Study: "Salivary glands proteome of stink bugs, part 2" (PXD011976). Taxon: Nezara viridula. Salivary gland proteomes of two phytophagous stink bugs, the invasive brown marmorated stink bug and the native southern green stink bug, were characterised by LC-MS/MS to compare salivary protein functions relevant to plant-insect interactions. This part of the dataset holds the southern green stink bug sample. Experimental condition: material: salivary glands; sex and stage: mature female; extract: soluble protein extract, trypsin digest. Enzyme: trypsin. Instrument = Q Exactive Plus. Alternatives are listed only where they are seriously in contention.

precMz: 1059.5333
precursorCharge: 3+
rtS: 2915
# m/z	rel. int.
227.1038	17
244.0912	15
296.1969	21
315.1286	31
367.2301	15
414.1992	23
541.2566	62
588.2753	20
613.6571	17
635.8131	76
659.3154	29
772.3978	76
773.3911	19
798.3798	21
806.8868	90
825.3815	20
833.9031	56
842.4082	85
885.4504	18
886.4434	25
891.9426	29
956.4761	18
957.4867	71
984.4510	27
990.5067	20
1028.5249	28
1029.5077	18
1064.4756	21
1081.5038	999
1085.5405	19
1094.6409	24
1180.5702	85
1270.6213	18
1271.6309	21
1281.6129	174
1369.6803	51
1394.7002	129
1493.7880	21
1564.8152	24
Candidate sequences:
1. KAQEMAINAAGNAVNEAVITVPGYFNQAER [0.99]
Precursor mass error: +1.9 ppm; Bonds covered: 16 of 29; Species: Nezara viridula
Peak assignments: 244.0912: internal NE, 315.1286: internal NEA, 414.1992: internal AVNE, 541.2566: y9(2+), 588.2753: b5, 635.8131: b13(2+), 659.3154: b6, 772.3978: b7, 798.3798: b16-NH3(2+), 806.8868: b16(2+), 833.9031: b17-NH3(2+), 842.4082: b17(2+), 886.4434: b8, 891.9426: b18(2+), 957.4867: b9, 984.4510: y8, 990.5067: b20-NH3(2+), 1028.5249: b10, 1064.4756: y9-NH3, 1081.5038: y9, 1085.5405: b11, 1180.5702: y10, 1270.6213: b13, 1271.6309: b25-H2O(2+), 1281.6129: y11, 1369.6803: b14, 1394.7002: y12, 1493.7880: y13, 1564.8152: y14